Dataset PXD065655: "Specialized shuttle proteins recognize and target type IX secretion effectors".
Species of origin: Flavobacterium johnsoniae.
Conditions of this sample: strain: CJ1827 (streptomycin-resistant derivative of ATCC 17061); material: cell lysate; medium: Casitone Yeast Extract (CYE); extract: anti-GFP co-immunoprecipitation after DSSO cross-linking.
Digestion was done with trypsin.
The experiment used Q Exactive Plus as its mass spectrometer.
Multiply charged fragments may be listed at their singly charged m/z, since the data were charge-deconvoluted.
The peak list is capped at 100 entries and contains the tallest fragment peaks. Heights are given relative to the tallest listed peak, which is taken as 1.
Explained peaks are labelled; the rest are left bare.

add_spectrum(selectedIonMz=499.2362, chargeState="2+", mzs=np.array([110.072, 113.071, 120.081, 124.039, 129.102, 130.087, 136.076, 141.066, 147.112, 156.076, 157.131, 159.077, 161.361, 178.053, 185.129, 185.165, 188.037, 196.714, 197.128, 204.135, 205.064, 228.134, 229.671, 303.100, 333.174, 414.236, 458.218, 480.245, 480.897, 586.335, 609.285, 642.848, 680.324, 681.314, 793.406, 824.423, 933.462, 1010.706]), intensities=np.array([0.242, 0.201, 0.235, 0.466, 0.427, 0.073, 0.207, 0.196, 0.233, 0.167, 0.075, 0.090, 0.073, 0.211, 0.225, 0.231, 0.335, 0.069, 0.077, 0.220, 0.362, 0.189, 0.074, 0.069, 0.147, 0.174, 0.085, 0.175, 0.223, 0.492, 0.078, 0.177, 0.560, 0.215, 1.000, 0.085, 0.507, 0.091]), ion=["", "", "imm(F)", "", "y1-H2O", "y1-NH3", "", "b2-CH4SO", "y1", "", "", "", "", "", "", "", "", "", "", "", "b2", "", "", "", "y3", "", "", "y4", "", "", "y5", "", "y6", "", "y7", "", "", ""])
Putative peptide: GM[Oxidation]LAEFGEK
Confidence in the match: near certain
Modified residues: oxidation on M2
Chemical formula: C43H68N10O15S
Calculated monoisotopic mass: 996.4586 Da
Intensity explained: 40%
Bonds covered: 6 of 8
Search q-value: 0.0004